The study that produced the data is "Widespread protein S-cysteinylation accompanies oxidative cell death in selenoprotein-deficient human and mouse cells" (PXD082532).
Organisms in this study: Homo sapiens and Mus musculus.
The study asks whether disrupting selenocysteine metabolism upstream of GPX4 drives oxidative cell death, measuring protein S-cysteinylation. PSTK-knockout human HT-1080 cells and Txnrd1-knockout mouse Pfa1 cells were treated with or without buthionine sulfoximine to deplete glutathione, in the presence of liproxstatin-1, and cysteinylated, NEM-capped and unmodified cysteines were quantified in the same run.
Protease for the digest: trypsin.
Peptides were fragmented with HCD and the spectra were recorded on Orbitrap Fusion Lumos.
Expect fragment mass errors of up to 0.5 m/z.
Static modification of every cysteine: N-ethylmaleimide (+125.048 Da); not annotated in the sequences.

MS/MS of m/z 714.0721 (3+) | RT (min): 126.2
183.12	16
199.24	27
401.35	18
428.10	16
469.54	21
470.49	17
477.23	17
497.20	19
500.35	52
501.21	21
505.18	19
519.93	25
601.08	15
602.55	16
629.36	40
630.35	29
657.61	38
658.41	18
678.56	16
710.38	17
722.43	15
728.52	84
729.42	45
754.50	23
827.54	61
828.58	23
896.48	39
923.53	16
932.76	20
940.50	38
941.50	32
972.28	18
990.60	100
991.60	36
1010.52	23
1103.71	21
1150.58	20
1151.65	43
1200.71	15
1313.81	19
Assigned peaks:
401.35: y3 +LLR
500.35: y4 +V
629.36: y5 +E
728.52: y6 +V
827.54: y7 +V
990.60: y8 +Y
1103.71: y9 +L
1200.71: y10 +P
601.08: y10++
940.50: b9
1150.58: b11 +PL
1313.81: b12 +Y
657.61: b12++
710.38: y6-H2O
501.21: y4 M+1
729.42: y6 M+1
828.58: y7 M+1
991.60: y8 M+1
Suggested sequence: VKPNSGELDPLYVVEVLLR [0.99]
PTMs: none
Mass error: +0.2 ppm
Cleavages seen: 8 of 18
Order taken from the database: V1-D9, L17-R19